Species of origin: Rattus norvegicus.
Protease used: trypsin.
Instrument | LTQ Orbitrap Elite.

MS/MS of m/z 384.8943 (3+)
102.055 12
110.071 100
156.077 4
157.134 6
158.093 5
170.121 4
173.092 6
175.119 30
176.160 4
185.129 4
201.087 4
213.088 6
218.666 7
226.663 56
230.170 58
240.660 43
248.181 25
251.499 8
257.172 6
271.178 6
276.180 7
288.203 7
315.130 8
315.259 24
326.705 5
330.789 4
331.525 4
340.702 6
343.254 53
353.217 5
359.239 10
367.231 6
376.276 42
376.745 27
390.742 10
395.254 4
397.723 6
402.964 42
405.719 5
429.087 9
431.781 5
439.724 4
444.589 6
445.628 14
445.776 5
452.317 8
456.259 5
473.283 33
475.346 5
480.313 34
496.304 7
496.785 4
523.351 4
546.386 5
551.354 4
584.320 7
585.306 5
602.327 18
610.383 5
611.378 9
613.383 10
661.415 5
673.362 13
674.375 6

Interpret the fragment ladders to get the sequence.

The 3+ precursor at m/z 384.8943 corresponds to a neutral mass of 1151.661 Da.

Here is the y series, read from the C-terminus and starting from water plus a proton (19.018):
y1 175.119: +156.101 = R
y2 288.203: +113.084 = L/I
y3 359.239: +71.036 = A
y4 473.283: +114.044 = N
y5 602.327: +129.044 = E
y6 673.362: +71.035 = A
Spacing between the final y ion and MH+: 479.31 = a gap, perhaps H + L/I, after taking off the terminal +229.16

Beginning at a proton (1.007), read the b ions from the N-terminus:
b1 343.254: +342.247 = L/I with the terminal +229.16
b2 480.313: +137.059 = H
b3 551.354: +71.041 = A

The peptide that matches is (tmt)-IHAENAIR, with a calculated mass of 1151.661 Da. The masses do not tell L from I, so that choice is not read from the ladders.

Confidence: 99%
Labelled peaks: 102.055 imm E | 110.071 imm H | 157.134 internal-AI-CO | 158.093 y1-NH3+ | 173.092 internal-AE-CO | 175.119 y1+ | 185.129 internal-AI | 201.087 internal-AE | 230.170 tag ion | 240.660 b2++ | 271.178 y2-NH3+ | 276.180 b3++ | 288.203 y2+ | 315.130 internal-AEN | 315.259 a1+ | 340.702 b4++ | 343.254 b1+ | 359.239 y3+ | 397.723 b5++ | 405.719 y7++ | 452.317 a2+ | 456.259 y4-NH3+ | 473.283 y4+ | 480.313 b2+ | 523.351 a3+ | 551.354 b3+ | 584.320 y5-H2O+ | 585.306 y5-NH3+ | 602.327 y5+ | 673.362 y6+